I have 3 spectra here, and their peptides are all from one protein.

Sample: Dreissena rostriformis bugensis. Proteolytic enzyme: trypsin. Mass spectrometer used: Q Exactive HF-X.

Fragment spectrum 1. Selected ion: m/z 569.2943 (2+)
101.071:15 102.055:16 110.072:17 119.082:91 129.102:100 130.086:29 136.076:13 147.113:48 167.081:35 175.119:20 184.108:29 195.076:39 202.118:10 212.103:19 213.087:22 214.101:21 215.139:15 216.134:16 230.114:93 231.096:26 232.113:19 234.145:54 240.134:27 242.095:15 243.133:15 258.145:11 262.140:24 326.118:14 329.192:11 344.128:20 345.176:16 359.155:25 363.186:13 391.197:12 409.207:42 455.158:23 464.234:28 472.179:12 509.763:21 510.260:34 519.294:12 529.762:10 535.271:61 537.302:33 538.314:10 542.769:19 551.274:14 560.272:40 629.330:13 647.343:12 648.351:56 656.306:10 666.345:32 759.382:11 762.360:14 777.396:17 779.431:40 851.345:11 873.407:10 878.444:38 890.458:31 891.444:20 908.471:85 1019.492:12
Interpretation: TQELEKFDK, 0.99
Explained peaks: 147.11 = y1, 262.14 = y2, 409.21 = y3, 537.30 = y4, 666.35 = y5, 779.43 = y6, 908.47 = y7, 230.11 = b2, 359.16 = b3, 129.10 = y1-H2O, 130.09 = y1-NH3, 391.20 = y3-H2O, 519.29 = y4-H2O, 890.46 = y7-H2O, 891.44 = y7-NH3, 509.76 = y8-H2O^2, 510.26 = y8-NH3^2, 212.10 = b2-H2O, 213.09 = b2-NH3, 202.12 = a2, 101.07 = Q immonium, 102.06 = E immonium

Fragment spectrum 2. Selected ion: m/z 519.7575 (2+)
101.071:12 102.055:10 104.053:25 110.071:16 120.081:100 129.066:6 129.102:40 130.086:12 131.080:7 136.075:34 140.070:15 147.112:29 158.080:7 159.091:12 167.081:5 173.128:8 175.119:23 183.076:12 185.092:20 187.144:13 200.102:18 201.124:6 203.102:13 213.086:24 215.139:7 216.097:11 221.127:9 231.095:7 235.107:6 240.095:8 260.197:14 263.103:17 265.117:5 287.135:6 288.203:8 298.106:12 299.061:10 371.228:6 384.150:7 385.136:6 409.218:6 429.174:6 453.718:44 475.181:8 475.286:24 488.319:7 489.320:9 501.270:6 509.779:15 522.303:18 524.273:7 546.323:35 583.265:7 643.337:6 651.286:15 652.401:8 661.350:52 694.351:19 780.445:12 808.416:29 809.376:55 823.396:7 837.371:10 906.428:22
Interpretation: ETFDASQLK, 0.99
Explained peaks: 147.11 = y1, 260.20 = y2, 475.29 = y4, 546.32 = y5, 661.35 = y6, 808.42 = y7, 231.10 = b2, 129.10 = y1-H2O, 130.09 = y1-NH3, 371.23 = y3-NH3, 643.34 = y6-H2O, 213.09 = b2-H2O, 475.18 = b4-H2O, 102.06 = a1, 203.10 = a2, 287.14 = int(ASQ), 101.07 = Q immonium, 120.08 = F immonium

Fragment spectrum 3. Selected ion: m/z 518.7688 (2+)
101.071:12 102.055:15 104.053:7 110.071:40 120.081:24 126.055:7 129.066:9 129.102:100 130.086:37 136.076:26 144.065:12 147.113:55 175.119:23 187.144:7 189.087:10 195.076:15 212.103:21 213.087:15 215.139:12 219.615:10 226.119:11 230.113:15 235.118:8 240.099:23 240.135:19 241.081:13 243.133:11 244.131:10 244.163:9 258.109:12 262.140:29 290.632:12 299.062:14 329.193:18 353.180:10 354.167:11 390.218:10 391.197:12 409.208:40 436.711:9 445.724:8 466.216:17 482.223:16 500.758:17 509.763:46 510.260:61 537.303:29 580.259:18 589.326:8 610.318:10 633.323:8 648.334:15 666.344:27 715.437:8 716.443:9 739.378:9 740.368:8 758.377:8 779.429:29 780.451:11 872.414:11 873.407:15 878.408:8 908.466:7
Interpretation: QELEKFDK, 0.99
Explained peaks: 147.11 = y1, 262.14 = y2, 409.21 = y3, 537.30 = y4, 666.34 = y5, 779.43 = y6, 390.22 = y6^2, 908.47 = y7, 258.11 = b2, 129.10 = y1-H2O, 130.09 = y1-NH3, 244.13 = y2-H2O, 391.20 = y3-H2O, 648.33 = y5-H2O, 240.10 = b2-H2O, 241.08 = b2-NH3, 353.18 = b3-H2O, 354.17 = b3-NH3, 482.22 = b4-H2O, 610.32 = b5-H2O, 758.38 = b6-NH3, 872.41 = b7-H2O, 436.71 = b7-H2O^2, 101.07 = a1, 230.11 = a2, 509.76 = p-H2O^2, 510.26 = p-NH3^2, 215.14 = int(EL-CO), 243.13 = int(EL), 102.06 = E immonium, 120.08 = F immonium

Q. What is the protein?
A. Thymosin beta (DPMN_113171, A0A9D4KH13, Dreissena polymorpha).

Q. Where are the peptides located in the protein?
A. ETFDASQLK (48-56), TQELEKFDK (76-84), QELEKFDK (77-84).

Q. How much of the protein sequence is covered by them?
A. Coverage 10% (18/182 residues).